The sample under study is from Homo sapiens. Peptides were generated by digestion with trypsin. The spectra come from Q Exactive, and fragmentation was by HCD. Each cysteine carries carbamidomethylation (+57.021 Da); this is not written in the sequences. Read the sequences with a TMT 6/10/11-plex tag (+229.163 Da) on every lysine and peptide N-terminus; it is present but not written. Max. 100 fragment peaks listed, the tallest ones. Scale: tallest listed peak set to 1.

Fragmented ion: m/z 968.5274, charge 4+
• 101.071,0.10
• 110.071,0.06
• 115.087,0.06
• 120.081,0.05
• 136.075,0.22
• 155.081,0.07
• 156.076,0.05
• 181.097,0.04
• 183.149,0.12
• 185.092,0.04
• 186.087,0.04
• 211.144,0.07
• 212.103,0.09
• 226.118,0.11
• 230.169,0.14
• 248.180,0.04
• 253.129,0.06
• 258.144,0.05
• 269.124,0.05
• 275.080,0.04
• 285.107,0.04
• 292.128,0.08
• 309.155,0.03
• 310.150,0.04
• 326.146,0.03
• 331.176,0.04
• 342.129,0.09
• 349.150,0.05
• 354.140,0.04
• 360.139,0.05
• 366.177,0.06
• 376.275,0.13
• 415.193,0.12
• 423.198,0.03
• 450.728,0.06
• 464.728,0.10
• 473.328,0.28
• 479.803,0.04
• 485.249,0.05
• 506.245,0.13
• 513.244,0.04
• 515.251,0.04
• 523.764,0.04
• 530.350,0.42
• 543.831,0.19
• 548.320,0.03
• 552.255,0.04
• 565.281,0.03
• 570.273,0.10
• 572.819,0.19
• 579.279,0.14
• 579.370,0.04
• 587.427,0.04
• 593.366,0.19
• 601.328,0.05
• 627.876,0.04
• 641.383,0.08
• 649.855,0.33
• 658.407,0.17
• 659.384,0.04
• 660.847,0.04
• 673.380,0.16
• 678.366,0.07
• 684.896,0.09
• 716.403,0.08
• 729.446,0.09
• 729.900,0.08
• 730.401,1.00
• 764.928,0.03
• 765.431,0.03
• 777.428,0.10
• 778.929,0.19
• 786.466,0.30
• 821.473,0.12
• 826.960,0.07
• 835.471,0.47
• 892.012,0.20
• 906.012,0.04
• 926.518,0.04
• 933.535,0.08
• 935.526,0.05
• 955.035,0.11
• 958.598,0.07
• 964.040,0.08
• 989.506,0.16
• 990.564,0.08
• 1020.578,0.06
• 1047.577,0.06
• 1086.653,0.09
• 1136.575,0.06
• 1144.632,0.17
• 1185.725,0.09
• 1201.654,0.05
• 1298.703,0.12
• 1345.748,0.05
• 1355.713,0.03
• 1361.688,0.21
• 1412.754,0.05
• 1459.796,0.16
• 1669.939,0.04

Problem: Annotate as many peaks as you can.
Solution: 101.071: imm. Q, 120.081: imm. F, 136.075: imm. Y, 155.081: int(GP), 183.149: int(PI-CO), 186.087: int(QG), 211.144: int(PI), 212.103: int(NP), 230.169: whole tag, 258.144: int(ISG), 269.124: int(GGPG), 275.080: int(CN), 292.128: int(YQ), 309.155: int(GPGP), 349.150: int(YQG), 366.177: int(PGPGG), 376.275: y1, 473.328: y2, 479.803: b4(2+), 513.244: int(PGPGGF), 530.350: y3, 543.831: b5(2+), 572.819: y10(2+), 587.427: b1, 593.366: b6(2+), 601.328: y11(2+), 641.383: y4-NH3, 649.855: y12(2+), 658.407: y4, 673.380: b7(2+), 678.366: y13(2+), 729.446: y5, 730.401: b8(2+), 778.929: b9(2+), 786.466: y6, 826.960: b10-NH3(2+), 835.471: b10(2+), 892.012: b11(2+), 926.518: b12-H2O(2+), 933.535: y7, 935.526: b12(2+), 955.035: b13-H2O(2+), 958.598: b4, 964.040: b13(2+), 990.564: y8, 1020.578: b14(2+), 1047.577: y9, 1086.653: b5, 1144.632: y10, 1185.725: b6, 1201.654: y11, 1298.703: y12, 1345.748: b7, 1355.713: y13, 1412.754: y14, 1459.796: b8, 1669.939: b10

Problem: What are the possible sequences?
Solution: KELEQVCNPIISGLYQGAGGPGPGGFGAQGPK
Match probability: 0.99

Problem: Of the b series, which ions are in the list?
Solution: b1, b4, b5, b6, b7, b8, b9, b10, b11, b12, b13 and b14.